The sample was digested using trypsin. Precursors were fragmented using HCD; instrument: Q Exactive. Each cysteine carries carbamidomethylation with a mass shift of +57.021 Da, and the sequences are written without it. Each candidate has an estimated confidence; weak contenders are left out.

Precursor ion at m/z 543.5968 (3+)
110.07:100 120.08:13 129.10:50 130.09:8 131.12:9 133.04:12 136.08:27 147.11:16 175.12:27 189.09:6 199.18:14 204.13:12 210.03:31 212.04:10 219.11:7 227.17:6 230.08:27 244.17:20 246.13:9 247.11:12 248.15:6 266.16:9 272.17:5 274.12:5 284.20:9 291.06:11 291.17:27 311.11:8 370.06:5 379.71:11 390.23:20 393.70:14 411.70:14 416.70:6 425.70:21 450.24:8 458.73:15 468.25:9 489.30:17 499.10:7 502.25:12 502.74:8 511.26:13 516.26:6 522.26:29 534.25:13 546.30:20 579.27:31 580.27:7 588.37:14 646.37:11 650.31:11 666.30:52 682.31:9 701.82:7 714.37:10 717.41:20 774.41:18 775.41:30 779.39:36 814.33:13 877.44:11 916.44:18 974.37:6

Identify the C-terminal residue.
The residue is arginine (R).

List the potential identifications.
HKNM(+15.99)SVHLSPCFR
P(correct): 98%
Alternative assignments: n/a

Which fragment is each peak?
H immonium: 110.07
F immonium: 120.08
C(cam) immonium: 133.04
y1: 175.12
b2-H2O: 248.15
b2: 266.16
b7-H2O(2+): 416.70
b7(2+): 425.70
y7(2+): 458.73
parent-CH4SO(3+): 522.26
y4: 579.27
y11-CH4SO(2+): 650.31
y5: 666.30
y11(2+): 682.31
y6: 779.39
y7: 916.44

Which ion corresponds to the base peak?
The ion H immonium accounts for m/z 110.07: the immonium ion of histidine.

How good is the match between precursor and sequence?
Computed m/z 543.5977, giving -1.6 ppm error.

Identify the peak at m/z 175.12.
m/z 175.12 corresponds to y1, i.e. the last residue (R), charge 1+.

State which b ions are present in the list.
b2 and b7.